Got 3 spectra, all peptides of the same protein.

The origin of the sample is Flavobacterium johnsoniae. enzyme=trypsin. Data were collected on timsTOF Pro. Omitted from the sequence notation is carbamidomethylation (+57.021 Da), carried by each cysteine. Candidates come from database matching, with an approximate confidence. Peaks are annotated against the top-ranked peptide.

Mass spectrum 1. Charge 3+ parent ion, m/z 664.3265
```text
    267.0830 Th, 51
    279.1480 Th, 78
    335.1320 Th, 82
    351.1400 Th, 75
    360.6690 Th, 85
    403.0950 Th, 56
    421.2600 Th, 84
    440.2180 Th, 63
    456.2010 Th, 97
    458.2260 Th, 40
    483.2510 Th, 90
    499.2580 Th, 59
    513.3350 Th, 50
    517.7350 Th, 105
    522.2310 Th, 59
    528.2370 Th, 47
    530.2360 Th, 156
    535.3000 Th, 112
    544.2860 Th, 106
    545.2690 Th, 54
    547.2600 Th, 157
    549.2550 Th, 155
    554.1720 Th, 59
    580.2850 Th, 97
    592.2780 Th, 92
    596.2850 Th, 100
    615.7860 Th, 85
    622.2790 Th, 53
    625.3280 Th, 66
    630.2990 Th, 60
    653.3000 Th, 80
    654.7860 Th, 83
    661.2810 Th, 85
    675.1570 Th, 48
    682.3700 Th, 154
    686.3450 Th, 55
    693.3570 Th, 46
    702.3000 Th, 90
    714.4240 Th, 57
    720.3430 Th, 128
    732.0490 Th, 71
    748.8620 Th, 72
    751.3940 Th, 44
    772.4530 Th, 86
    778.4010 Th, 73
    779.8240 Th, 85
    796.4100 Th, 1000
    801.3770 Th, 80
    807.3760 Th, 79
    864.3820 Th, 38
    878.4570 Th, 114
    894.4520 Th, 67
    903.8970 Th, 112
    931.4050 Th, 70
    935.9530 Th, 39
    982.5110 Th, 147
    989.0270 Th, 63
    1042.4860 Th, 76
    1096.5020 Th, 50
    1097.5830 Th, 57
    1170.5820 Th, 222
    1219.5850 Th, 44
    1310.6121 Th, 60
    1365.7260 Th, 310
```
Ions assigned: 421.2600: y3; 483.2510: y8-NH3 2+; 535.3000: y4; 682.3700: y5; 720.3430: b6; 796.4100: y6; 878.4570: y7-NH3; 982.5110: y8; 1096.5020: b10; 1170.5820: y10
Interpretation: FMVDQVTSTSVNFNVFR
Confidence in the match: very strong
Also possible: none

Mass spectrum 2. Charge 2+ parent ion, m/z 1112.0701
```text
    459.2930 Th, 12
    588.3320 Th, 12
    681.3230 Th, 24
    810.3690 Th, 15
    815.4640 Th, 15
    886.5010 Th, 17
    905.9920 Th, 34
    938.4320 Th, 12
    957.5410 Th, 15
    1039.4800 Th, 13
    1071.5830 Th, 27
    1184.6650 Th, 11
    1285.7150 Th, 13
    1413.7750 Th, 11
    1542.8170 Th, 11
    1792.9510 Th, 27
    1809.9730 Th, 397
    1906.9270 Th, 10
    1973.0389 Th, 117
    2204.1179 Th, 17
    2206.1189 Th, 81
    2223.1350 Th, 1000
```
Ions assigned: 459.2930: y5; 588.3320: y6; 681.3230: b6; 810.3690: b7; 815.4640: y8; 886.5010: y9; 938.4320: b8; 957.5410: y10; 1039.4800: b9; 1071.5830: y11; 1184.6650: y12; 1285.7150: y13; 1413.7750: y14; 1542.8170: y15; 1792.9510: y18-NH3; 1809.9730: y18; 1906.9270: b18; 1973.0389: y19; 2223.1350: p
Interpretation: YSYPGIEQTLNAANLEAAVAK
Confidence in the match: very strong
Also possible: none

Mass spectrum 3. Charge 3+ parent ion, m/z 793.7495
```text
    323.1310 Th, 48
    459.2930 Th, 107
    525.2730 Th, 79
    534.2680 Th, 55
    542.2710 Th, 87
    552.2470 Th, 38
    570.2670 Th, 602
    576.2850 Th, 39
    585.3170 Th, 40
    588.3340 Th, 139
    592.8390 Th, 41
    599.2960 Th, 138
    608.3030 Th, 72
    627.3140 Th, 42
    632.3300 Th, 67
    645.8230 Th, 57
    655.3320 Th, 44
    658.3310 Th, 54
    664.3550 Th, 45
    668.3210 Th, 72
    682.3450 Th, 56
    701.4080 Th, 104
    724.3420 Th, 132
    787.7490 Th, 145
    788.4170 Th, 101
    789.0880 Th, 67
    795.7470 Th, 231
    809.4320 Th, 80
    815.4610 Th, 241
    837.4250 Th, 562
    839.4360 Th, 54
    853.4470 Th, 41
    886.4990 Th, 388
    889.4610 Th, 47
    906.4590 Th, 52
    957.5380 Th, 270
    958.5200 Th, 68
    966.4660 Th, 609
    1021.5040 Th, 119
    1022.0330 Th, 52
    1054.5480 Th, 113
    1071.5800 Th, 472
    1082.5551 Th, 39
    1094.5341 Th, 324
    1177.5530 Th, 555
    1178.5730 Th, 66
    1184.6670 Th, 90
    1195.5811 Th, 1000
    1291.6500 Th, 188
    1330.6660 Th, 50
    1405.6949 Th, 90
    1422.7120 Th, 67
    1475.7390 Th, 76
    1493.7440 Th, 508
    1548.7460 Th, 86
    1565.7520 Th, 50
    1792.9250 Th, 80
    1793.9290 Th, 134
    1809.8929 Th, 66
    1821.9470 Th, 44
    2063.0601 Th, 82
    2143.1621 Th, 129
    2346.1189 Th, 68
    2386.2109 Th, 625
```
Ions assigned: 459.2930: y5; 542.2710: a4; 552.2470: b4-H2O; 570.2670: b4; 588.3340: y6; 592.8390: y12 2+; 645.8230: b11-H2O 2+; 701.4080: y7; 724.3420: b6; 787.7490: p-H2O 3+; 809.4320: a7; 815.4610: y8; 837.4250: b7; 886.4990: y9; 957.5380: y10; 966.4660: b8; 1022.0330: y20-NH3 2+; 1054.5480: y11-NH3; 1071.5800: y11; 1094.5341: b9; 1177.5530: b10-H2O; 1184.6670: y12; 1195.5811: b10; 1291.6500: b11-NH3; 1405.6949: b12-NH3; 1422.7120: b12; 1475.7390: b13-H2O; 1493.7440: b13; 1792.9250: y18-NH3; 1793.9290: y18-NH3 13C
Interpretation: RYSYPGIEQTLNAANLEAAVAK
Confidence in the match: very strong
Also possible: none

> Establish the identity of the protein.
RagB/SusD domain protein (Fjoh_0404, A5FMX2).

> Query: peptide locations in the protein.
FMVDQVTSTSVNFNVFR (47-63), RYSYPGIEQTLNAANLEAAVAK (452-473), YSYPGIEQTLNAANLEAAVAK (453-473).

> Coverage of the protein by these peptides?
The sequence coverage is 39 of 488 residues, equal to 8%.